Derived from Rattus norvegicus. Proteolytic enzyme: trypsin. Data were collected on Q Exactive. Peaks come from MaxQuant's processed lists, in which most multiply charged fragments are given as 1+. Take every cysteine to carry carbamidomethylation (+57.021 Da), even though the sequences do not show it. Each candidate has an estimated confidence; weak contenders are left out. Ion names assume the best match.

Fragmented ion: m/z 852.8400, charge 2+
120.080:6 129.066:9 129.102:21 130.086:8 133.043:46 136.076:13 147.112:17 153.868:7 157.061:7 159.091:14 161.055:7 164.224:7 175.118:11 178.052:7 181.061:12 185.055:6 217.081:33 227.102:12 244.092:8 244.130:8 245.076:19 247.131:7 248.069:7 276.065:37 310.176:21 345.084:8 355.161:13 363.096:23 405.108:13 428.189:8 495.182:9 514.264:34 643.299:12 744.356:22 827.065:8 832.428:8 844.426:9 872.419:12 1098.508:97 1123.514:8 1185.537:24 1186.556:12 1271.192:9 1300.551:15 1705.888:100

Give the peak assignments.
y1+ = 147.112; y2+ = 310.176; y4+ = 514.264; y6+ = 744.356; y7+ = 872.419; y9+ = 1098.508; y10+ = 1185.537; b2+ = 245.076; b3+ = 405.108; y1-H2O+ = 129.102; y1-NH3+ = 130.086; a2+ = 217.081; int PE = 227.102; int CD-CO = 248.069; int CD = 276.065; int CDS-H2O = 345.084; int PEQ = 355.161; int CDS = 363.096; immonium F = 120.080; immonium C(cam) = 133.043; immonium Y = 136.076

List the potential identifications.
{"DECDSPEQTEGFYK": "high"}

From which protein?
Ribosomal L1 domain-containing protein 1 (Rsl1d1, Q7TQ86), residues 71 to 84.